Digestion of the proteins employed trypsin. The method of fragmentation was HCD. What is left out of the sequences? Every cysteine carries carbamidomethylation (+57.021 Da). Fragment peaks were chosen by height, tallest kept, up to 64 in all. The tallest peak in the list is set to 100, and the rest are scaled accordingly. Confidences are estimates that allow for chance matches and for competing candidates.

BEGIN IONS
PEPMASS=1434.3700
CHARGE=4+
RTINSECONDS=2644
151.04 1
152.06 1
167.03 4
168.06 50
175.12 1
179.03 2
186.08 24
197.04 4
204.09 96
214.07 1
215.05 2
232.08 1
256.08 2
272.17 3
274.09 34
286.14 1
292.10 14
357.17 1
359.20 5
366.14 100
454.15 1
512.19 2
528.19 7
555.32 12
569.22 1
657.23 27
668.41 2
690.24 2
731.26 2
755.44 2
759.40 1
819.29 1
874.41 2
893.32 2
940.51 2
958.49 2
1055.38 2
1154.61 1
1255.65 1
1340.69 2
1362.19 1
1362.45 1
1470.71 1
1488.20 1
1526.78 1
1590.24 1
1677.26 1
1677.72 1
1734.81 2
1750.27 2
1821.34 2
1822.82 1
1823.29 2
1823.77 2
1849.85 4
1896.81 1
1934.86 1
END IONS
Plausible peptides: not identified